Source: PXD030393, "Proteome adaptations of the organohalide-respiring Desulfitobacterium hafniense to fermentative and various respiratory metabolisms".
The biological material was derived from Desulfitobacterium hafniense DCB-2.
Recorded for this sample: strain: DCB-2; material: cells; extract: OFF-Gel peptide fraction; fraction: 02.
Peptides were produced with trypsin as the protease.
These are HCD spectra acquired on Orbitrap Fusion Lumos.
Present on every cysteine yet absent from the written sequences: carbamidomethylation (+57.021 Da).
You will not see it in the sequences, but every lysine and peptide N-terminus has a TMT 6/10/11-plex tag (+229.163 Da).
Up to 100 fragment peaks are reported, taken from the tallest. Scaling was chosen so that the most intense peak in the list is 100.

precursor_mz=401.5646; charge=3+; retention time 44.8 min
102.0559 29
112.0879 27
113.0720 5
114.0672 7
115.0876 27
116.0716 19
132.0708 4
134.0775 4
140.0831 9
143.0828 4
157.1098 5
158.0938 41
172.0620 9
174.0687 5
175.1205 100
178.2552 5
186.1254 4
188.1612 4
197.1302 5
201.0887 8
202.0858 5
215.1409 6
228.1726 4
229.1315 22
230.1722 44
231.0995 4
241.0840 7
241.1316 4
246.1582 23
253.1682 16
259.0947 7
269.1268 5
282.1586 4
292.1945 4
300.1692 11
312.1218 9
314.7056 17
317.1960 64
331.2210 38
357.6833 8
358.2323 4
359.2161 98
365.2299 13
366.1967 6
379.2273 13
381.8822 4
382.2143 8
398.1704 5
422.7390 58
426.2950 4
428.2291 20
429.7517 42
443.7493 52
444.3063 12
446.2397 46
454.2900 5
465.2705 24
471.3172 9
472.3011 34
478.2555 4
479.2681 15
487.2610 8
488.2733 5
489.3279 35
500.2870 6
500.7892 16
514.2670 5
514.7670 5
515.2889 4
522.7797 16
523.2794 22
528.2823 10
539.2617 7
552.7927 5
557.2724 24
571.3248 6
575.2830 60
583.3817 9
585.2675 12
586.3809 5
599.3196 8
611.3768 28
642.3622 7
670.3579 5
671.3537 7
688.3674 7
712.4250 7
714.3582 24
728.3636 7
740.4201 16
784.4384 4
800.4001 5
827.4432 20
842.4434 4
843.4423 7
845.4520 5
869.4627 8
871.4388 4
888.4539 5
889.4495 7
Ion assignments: y1 (175.1205), y2 (246.1582), y3 (317.1960), y4 (446.2397), y5 (575.2830), y6++ (366.1967), y7++ (422.7390), b1 (359.2161), b2 (472.3011), b3++ (314.7056), b4++ (379.2273), b5++ (443.7493), b6++ (479.2681), y1-H2O (157.1098), y1-NH3 (158.0938), y2-NH3 (229.1315), y3-NH3 (300.1692), y4-H2O (428.2291), y5-H2O (557.2724), y6-NH3 (714.3582), y6-NH3++ (357.6833), y7-NH3 (827.4432), b2-H2O (454.2900), b3-NH3 (611.3768), b4-NH3 (740.4201), b5-NH3 (869.4627), a1 (331.2210), a2 (444.3063), int. AA-CO (115.0876), int. AA (143.0828), int. EA (201.0887), int. EE-CO (231.0995), int. EE-H2O (241.0840), int. EE (259.0947), int. LREE (528.2823), Imm-E (102.0559), Imm-R-NH3 (112.0879), whole tag (230.1722)
Proposed peptide: ELREEAAR
Match confidence: very high, 99%
Close rivals: none in contention
Mods: only the fixed ones; Formula: C47[13C]4H88N15[15N]O17; Precursor error: +8.5 ppm; Source protein: Transketolase domain protein (Dhaf_4745, B8FYY8); Residues: 268-275; Organism: Desulfitobacterium hafniense; Order not shown by the fragments: none